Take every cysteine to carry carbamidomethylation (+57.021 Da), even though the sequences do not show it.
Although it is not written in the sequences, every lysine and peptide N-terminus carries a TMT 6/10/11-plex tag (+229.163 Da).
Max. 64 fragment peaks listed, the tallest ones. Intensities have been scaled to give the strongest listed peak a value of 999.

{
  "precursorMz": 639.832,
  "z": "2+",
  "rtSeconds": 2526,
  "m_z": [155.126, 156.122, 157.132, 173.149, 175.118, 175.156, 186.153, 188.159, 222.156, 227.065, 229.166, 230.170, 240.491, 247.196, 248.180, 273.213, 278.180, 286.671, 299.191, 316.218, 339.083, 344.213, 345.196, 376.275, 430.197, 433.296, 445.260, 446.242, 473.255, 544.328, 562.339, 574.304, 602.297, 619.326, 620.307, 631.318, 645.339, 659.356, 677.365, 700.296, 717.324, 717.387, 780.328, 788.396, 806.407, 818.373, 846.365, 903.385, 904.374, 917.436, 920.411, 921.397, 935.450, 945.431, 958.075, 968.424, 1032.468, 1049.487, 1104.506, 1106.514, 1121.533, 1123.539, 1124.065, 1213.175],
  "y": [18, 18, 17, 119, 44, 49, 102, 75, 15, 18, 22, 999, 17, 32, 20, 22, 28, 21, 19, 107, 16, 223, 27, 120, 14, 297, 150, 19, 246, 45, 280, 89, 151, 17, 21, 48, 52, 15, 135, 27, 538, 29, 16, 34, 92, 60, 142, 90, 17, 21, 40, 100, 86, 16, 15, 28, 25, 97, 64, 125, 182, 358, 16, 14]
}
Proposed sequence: NEEDEGK
Estimated probability: 0.99
Mods: only the fixed ones | Formula: C47[13C]8H89N11[15N]2O21 | Monoisotopic mass: 1277.6505 Da | Protein's organism: Homo sapiens | Residues whose order the peaks leave open: none
Ion assignments: 376.275 = y1; 433.296 = y2; 562.339 = y3; 677.365 = y4; 806.407 = y5; 935.450 = y6; 344.213 = b1; 473.255 = b2; 602.297 = b3; 717.324 = b4; 846.365 = b5; 903.385 = b6; 544.328 = y3-H2O; 659.356 = y4-H2O; 788.396 = y5-H2O; 917.436 = y6-H2O; 700.296 = b4-NH3; 316.218 = a1; 445.260 = a2; 574.304 = a3; 818.373 = a5; 631.318 = precursor-NH3++; 230.170 = tag ion

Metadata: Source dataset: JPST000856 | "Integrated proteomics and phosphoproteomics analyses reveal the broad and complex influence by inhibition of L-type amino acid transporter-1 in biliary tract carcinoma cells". The sample under study is from Homo sapiens. Conditions of this sample: strain: KKU-055; material: biliary tract cancer cells; extract: whole proteome. Digestion of the proteins employed trypsin. The data come from Q Exactive.